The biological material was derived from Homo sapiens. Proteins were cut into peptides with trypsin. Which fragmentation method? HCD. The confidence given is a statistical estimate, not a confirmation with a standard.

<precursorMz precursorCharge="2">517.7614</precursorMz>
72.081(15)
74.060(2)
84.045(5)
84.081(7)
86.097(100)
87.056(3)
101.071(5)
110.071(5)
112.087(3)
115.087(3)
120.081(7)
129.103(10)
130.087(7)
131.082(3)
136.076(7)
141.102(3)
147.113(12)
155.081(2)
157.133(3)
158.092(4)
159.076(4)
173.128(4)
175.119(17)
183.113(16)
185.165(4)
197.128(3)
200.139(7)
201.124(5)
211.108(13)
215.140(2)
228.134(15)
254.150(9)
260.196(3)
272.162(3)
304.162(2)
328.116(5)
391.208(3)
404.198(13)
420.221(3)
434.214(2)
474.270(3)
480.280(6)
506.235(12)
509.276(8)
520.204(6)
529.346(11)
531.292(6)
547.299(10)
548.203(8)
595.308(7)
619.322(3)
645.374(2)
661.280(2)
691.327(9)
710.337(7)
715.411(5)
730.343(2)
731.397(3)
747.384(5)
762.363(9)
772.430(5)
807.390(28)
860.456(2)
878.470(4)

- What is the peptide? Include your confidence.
  LNPDN(+0.98)GYIK [99%]

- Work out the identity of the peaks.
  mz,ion
84.081,imm K-NH3
86.097,imm L/I
87.056,imm N
129.103,y_1-H2O
130.087,y_1-NH3
136.076,imm Y
147.113,y_1
200.139,a_2
211.108,b_2-NH3
228.134,b_2
260.196,y_2
328.116,internal PDN(+0.98)
404.198,y_7++
480.280,y_4
548.203,internal PDN(+0.98)GY
595.308,y_5
661.280,internal PDN(+0.98)GYI
710.337,y_6
807.390,y_7

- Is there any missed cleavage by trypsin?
  The peptide contains none.

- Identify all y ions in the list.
  y1, y2, y4, y5, y6 and y7.